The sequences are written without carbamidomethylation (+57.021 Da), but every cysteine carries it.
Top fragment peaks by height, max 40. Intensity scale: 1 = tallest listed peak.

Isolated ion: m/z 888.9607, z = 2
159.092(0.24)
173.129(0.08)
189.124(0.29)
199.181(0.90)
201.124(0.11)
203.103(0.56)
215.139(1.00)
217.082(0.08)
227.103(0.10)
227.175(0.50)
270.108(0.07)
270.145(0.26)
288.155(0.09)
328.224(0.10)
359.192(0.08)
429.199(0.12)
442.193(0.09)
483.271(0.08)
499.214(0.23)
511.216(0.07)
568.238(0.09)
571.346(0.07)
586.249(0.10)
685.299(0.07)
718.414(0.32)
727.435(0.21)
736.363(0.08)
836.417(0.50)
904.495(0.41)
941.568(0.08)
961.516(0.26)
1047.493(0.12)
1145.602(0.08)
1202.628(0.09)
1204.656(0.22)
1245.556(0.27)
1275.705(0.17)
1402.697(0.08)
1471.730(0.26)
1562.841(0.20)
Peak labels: 189.124: y2, 227.175: b2, 328.224: b3, 571.346: b5, 718.414: b6, 904.495: b7, 961.516: b8, 1145.602: b10, 1202.628: b11, 1402.697: b13, 1471.730: b14-H2O, 736.363: b14-H2O++, 199.181: a2, 215.139: int(IT), 217.082: int(TD), 442.193: int(PSGAE), 159.092: W immonium
Rank 1: LITDKFWGPSGAESVIG - confident
Molecular formula: C82H125N19O25
Calculated mass: 1775.9094 Da
Bond coverage: 10 of 16
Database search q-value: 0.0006
Measured neutral mass: 1775.907 Da
Residues whose order the peaks leave open: D4-K5, P9-S10, A12-E13, S14-V15, I16-G17

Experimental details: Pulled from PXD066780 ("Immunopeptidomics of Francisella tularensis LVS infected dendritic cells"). Proteolytic digestion was not part of the sample preparation. Recorded on Q Exactive.